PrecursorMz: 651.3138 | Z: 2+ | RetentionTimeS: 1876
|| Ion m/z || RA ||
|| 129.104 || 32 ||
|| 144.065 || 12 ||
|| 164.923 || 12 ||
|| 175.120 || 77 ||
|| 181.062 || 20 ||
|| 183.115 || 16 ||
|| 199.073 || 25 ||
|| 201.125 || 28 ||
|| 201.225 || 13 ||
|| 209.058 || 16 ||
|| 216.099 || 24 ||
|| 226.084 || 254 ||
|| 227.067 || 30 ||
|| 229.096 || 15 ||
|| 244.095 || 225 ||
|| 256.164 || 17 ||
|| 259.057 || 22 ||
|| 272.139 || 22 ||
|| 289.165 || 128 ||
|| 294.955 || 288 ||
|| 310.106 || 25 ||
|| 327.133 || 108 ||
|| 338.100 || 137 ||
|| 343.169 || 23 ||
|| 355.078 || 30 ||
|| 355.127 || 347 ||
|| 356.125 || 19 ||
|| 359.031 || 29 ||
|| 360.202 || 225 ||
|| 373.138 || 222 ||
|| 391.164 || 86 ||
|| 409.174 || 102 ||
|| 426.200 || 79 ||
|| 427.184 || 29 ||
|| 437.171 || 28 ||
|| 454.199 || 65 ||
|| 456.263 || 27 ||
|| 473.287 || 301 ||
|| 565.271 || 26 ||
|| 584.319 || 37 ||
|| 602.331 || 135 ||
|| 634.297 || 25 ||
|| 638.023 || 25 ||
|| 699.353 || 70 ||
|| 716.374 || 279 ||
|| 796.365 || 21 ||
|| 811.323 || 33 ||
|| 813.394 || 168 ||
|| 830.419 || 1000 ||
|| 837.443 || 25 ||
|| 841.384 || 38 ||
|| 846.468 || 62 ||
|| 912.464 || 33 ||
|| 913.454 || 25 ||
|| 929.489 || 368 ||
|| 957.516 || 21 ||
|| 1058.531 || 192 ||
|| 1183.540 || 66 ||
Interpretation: ENEVNNELANR (almost certain)
PTMs: none | Mass error: +9.4 ppm | Species: Homo sapiens | Neutral mass: 1300.613 Da | Order not shown by the fragments: E1-N2
What each peak is: {"y1": 175.12, "a2": 216.10, "b2-H2O": 226.08, "b2-NH3": 227.07, "internal NN": 229.10, "b2": 244.10, "y2-NH3": 272.14, "y2": 289.17, "b3-H2O": 355.13, "y3": 360.20, "b3": 373.14, "b4-H2O": 454.20, "y4-NH3": 456.26, "y4": 473.29, "y5-H2O": 584.32, "y5": 602.33, "y6-NH3": 699.35, "y6": 716.37, "b7-H2O": 811.32, "y7-NH3": 813.39, "y7": 830.42, "y8-NH3": 912.46, "y8": 929.49, "y9": 1058.53}

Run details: The biological material was derived from Homo sapiens. How were the ions fragmented? By HCD.